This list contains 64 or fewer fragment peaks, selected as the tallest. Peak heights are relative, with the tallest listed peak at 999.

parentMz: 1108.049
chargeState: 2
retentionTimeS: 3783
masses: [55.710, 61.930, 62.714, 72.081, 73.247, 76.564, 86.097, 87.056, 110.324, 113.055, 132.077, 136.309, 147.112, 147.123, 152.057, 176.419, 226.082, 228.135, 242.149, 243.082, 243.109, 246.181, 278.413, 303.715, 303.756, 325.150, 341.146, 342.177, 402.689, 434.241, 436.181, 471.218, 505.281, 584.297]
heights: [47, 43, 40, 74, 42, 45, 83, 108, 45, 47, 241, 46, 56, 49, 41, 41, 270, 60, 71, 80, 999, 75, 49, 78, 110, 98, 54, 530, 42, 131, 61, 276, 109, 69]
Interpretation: NQVELQDTDLTPENLAGMVK
Chance of being right: 0.90
Modified residues: none; Molecular formula: C93H155N25O35S; Share of listed intensity explained: 73%; Protein's organism: Fructobacillus tropaeoli; Measured neutral mass: 2214.083 Da
Annotated peaks:
243.109,b2
342.177,b3
471.218,b4
226.082,b2-NH3
434.241,y4
505.281,y5
87.056,a1
325.150,b3-NH3
86.097,imm L/I
246.181,y2
72.081,imm V
242.149,int. LQ
584.297,b5
228.135,int. QV
147.112,y1
341.146,int. PEN

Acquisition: Taxon: Fructobacillus tropaeoli. Sample conditions: strain: CRL 2034; material: cell-free extract; medium: MRSf; time: 24 h growth; extract: size-exclusion chromatography selenium peak fraction, trypsin digest. The peptides result from digestion with trypsin. Setup: Q Exactive HF, HCD.